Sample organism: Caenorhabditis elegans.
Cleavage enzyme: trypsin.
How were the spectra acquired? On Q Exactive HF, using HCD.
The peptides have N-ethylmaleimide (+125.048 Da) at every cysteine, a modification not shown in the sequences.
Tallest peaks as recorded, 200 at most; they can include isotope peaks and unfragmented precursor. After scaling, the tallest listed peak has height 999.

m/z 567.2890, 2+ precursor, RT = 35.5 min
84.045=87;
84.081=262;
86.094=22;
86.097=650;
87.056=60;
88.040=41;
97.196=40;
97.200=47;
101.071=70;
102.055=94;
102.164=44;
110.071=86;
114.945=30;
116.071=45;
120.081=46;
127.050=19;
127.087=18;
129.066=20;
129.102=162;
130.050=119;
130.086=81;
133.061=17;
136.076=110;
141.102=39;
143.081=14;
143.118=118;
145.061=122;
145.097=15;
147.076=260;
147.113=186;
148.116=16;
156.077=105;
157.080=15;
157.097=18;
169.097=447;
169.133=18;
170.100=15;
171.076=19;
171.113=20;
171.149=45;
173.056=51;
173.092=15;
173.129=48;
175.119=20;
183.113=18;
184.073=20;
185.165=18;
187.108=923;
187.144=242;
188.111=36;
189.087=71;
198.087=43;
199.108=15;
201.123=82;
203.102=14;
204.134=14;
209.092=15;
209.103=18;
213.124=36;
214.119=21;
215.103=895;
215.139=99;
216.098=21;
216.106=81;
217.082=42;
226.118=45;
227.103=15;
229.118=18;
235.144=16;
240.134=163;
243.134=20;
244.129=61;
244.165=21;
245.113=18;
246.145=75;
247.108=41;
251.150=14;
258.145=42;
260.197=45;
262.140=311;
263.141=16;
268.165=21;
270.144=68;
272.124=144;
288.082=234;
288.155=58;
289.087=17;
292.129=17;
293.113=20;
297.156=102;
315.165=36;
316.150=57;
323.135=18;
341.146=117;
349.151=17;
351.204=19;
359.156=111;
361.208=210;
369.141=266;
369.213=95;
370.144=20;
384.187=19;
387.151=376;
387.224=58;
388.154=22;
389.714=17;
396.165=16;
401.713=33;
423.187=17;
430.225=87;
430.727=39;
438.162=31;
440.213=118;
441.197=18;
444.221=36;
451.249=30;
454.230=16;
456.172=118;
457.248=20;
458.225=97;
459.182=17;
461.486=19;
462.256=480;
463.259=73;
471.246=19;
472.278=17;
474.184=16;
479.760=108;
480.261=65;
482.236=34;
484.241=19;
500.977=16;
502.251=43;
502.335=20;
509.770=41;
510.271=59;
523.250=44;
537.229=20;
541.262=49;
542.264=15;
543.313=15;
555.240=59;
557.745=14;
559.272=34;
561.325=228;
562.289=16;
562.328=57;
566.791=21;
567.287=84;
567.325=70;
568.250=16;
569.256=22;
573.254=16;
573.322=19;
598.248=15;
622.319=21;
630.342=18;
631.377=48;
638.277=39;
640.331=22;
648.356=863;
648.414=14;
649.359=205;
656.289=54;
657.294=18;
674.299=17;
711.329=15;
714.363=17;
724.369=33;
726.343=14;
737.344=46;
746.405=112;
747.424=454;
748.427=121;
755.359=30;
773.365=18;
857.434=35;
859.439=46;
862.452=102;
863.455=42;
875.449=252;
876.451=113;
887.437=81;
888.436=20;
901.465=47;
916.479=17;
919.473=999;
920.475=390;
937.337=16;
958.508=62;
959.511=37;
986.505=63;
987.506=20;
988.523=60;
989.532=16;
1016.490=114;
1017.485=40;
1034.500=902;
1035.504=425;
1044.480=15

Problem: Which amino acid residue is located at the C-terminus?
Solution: Lysine (K).

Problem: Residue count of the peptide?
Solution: Peptide length = 11 residues.

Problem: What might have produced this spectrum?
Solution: VDGDVSVTVDK (very high)

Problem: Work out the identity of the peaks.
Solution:
imm(K-17) 84.081
imm(D) 88.040
y1-18 129.102
y1-17 130.086
int DG-28 145.061
y1 147.113
y1 13C 148.116
int DG 173.056
int VT-28 173.129
int VT-18 183.113
a2 187.108
a2 13C 188.111
int VT 201.123
b2 215.103
b2 13C 216.106
a3 244.129
y2-17 245.113
y2 262.140
y2 13C 263.141
int SVT-18 270.144
b3 272.124
int DGD 288.082
int SVT 288.155
int DGD 13C 289.087
int TVD 316.150
a4 359.156
y3 361.208
b4-18 369.141
b4-18 13C 370.144
b4 387.151
int VSVT 387.224
b4 13C 388.154
y4 462.256
y4 13C 463.259
y5-18 543.313
b6-18 555.240
y5 561.325
y5 13C 562.328
p^2+ 567.287
b6 573.254
y6-18 630.342
y6 648.356
y6 13C 649.359
y7 747.424
y7 13C 748.427
b8-18 755.359
b8 773.365
y8 862.452
y8 13C 863.455
y9-18 901.465
y9 919.473
y9 13C 920.475
y10-18 1016.490
y10-18 13C 1017.485
y10 1034.500
y10 13C 1035.504

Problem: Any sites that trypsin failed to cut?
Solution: Missed cleavages: none.

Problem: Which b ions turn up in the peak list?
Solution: b2, b3, b4, b6 and b8.

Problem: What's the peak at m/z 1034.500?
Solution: You are looking at y10 at m/z 1034.500, which corresponds to the last 10 residues (DGDVSVTVDK), charge 1+.

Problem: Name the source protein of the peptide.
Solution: Papilin (mig-6, O76840), residues 60 to 70.